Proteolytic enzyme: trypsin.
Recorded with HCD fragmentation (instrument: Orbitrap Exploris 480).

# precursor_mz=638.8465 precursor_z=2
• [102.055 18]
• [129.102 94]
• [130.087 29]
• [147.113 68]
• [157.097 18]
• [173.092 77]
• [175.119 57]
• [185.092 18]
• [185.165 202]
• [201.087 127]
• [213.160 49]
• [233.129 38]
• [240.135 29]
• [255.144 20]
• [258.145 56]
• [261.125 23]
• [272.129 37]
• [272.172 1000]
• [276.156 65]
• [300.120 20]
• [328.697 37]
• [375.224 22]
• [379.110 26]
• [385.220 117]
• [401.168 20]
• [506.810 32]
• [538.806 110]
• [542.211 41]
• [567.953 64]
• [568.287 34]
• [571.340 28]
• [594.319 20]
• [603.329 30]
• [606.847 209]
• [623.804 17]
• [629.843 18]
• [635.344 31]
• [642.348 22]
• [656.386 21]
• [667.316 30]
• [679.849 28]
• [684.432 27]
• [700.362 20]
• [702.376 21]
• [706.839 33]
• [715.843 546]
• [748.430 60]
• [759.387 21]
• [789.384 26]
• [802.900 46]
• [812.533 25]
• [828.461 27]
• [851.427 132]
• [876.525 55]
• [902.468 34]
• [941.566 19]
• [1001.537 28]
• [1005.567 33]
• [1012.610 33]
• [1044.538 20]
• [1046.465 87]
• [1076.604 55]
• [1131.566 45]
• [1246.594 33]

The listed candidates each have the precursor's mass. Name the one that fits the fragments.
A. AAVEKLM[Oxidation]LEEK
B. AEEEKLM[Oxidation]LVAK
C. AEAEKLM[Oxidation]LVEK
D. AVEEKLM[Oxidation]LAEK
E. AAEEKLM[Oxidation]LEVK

Candidate C. Count of matched b and y ions: 4 for A, 6 for B, 16 for C, 4 for D and 12 for E.

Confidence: 99%
Annotation:
imm E	102.055
y1-H2O	129.102
y1-NH3	130.087
y1	147.113
a2	173.092
b2	201.087
y2-H2O	258.145
y2	276.156
y3	375.224
b4	401.168
y9-CH4SO++	506.810
y9++	538.806
y10-H2O++	594.319
y10++	603.329
precursor-CH4SO++	606.847
precursor-H2O++	629.843
y5	635.344
b6	642.348
y6-CH4SO	684.432
y6	748.430
b7	789.384
y7	876.525
b8	902.468
y8-CH4SO	941.566
b9	1001.537
y8	1005.567
y9-CH4SO	1012.610
y9	1076.604